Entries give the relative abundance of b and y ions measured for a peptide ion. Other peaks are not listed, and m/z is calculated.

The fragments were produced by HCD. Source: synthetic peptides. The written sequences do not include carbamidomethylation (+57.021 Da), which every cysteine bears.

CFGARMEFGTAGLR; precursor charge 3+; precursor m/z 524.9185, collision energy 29
175.119	6	y1
308.106	4	b2
345.224	8	y3
361.203	1	y7++
365.128	2	b3
416.262	9	y4
426.678	3	b7++
517.309	4	y5
569.295	3	y10++
574.331	15	y6
604.814	5	y11++
633.325	100	y12++
706.859	27	y13++
721.399	7	y7
850.442	3	y8
852.349	4	b7

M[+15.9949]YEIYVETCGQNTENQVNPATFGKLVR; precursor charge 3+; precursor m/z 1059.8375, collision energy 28
175.119	13	y1
274.187	4	y2
311.106	72	b2
387.271	8	y3
440.149	100	b3
494.801	14	y9++
515.366	3	y4
551.822	8	y10++
553.233	36	b4
572.388	12	y5
716.296	16	b5
719.456	10	y6
722.407	3	y13++
786.928	3	y14++
815.364	12	b6
820.504	9	y7
837.452	3	y15++
891.541	2	y8
894.474	6	y16++
944.407	3	b7
958.503	3	y17++
987.014	18	y18++
988.594	46	y9
1045.455	3	b8
1067.029	17	y19++
1102.637	33	y10
1117.553	33	y20++
1182.074	53	y21++
1201.705	12	y11
1231.608	42	y22++
1262.507	2	b10
1313.140	74	y23++
1329.764	4	y12
1369.682	32	y24++
1434.203	22	y25++
1443.807	9	y13
1515.735	1	y26++
1572.849	2	y14
1673.897	2	y15

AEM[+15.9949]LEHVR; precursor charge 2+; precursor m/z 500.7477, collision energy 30
175.119	54	y1
201.087	55	b2
274.187	25	y2
348.122	36	b3
364.158	13	b6++
400.708	90	y6++
411.246	59	y3
461.206	4	b4
465.229	28	y7++
540.289	92	y4
590.249	3	b5
653.373	100	y5
727.308	10	b6
800.408	75	y6
826.376	4	b7

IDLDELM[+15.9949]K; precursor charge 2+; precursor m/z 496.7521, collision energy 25
147.113	9	y1
229.118	100	b2
294.148	10	y2
342.202	7	b3
382.697	14	y6++
407.232	9	y3
440.210	2	y7++
457.229	4	b4
536.275	17	y4
586.272	3	b5
651.302	43	y5
764.386	96	y6
846.391	1	b7
879.413	84	y7

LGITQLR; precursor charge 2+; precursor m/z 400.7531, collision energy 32
171.113	11	b2
175.119	12	y1
288.203	5	y2
416.262	13	y3
517.309	73	y4
630.393	24	y5
687.415	100	y6

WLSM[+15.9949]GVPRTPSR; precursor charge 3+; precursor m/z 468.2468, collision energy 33
175.119	16	y1
300.171	6	b2
357.206	12	y6++
359.204	6	y3
435.251	28	y8++
460.251	4	y4
508.769	14	y9++
552.285	100	y10++
608.827	66	y11++
713.405	4	y6

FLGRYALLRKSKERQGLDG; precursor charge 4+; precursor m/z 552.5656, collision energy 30
191.066	37	y2
261.160	7	b2
478.630	7	b12+++
521.644	5	b13+++
573.677	2	b14+++
616.364	5	b15+++
630.694	2	y16+++
635.371	15	b16+++
645.331	2	y6
649.701	100	y17+++
673.065	83	b17+++
687.396	85	y18+++
693.894	5	y12++
711.408	61	b18+++
750.436	2	y13++
774.374	2	y7

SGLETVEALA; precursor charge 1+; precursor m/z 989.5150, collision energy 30
258.145	100	b3
387.187	89	b4
488.235	91	b5
587.304	47	b6
716.346	38	b7
787.383	77	b8

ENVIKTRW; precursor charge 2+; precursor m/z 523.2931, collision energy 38
205.097	28	y1
244.093	68	b2
295.674	3	y4++
343.161	17	b3
352.216	10	y5++
361.198	10	y2
401.750	5	y6++
421.248	9	b7++
456.245	4	b4
458.772	8	y7++
462.246	42	y3
590.341	99	y4
703.425	100	y5
802.493	29	y6
916.536	4	y7

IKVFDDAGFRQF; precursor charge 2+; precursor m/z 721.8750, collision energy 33
242.186	61	b2
294.145	2	y2
341.255	46	b3
450.246	6	y3
488.323	3	b4
575.306	2	b10++
597.314	4	y4
603.350	4	b5
654.336	16	y5
665.333	34	y11++
718.377	2	b6
725.373	54	y6
840.400	44	y7
955.427	44	y8
1102.495	100	y9
1201.564	100	y10
1329.659	2	y11